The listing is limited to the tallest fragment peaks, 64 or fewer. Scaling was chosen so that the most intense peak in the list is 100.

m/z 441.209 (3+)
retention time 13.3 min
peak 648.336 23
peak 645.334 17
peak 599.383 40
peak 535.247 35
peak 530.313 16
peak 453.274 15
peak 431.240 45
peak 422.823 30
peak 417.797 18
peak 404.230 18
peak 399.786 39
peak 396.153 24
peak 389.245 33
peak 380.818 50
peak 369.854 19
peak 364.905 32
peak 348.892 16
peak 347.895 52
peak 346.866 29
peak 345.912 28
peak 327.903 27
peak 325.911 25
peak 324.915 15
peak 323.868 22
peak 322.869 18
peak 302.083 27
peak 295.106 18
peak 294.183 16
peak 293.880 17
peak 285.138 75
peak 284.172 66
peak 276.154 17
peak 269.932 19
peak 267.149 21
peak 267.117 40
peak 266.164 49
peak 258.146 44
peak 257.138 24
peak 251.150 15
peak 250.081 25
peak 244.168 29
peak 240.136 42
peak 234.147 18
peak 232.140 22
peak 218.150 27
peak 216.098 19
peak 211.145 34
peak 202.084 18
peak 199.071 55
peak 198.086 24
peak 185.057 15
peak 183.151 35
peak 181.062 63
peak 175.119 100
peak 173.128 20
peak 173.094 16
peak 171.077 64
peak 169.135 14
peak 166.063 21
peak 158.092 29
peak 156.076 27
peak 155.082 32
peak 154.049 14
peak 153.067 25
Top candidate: [Gln->pyro-Glu]-QASATTPGHESPR
Match probability: 0.50
Runners-up: none
Observed mass: 1320.605 Da
Fragment matches:
175.12 → y1
155.08 → a2
158.09 → y1-17

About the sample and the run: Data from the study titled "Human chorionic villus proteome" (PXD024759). organism=Homo sapiens. Experimental condition: material: chorionic villus. Proteolysis was carried out with trypsin. Note that the instrument was Q Exactive.